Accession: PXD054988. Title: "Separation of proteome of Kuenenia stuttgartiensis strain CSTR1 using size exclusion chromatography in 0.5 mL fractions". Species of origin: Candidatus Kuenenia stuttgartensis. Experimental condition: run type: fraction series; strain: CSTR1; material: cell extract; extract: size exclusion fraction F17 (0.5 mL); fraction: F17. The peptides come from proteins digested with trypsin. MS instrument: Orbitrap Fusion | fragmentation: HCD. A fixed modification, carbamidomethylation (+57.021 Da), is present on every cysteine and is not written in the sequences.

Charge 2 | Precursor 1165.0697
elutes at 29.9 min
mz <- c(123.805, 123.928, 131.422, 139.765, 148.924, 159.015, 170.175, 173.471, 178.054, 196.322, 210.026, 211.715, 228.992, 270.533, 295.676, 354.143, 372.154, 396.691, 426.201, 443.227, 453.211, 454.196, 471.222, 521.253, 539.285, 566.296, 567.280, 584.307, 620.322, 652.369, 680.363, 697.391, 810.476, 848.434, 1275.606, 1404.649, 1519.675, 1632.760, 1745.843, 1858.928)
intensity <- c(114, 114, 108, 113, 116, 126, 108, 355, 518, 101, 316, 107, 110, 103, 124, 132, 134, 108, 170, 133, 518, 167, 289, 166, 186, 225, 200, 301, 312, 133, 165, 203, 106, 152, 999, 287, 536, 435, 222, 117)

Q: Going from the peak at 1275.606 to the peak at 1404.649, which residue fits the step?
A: Taking the difference yields 129.043, in agreement with glutamate (E), residue mass 129.043.

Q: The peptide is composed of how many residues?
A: Length: 21 residues.

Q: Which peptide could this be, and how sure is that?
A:
1. EGANVLLLDEPTNDLDVNTMR: 0.99

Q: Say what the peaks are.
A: 354.14 is b(4)-H2O, 372.15 is b(4), 443.23 is a(5), 453.21 is b(5)-H2O, 454.20 is b(5)-NH3, 471.22 is b(5), 521.25 is y(4), 566.30 is b(6)-H2O, 567.28 is b(6)-NH3, 584.31 is b(6), 620.32 is y(5), 680.36 is b(7)-NH3, 697.39 is b(7), 810.48 is b(8), 848.43 is y(7), 1275.61 is y(11), 1404.65 is y(12), 1519.68 is y(13), 1632.76 is y(14), 1745.84 is y(15), 1858.93 is y(16)

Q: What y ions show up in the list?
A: y4, y5, y7, y11, y12, y13, y14, y15 and y16.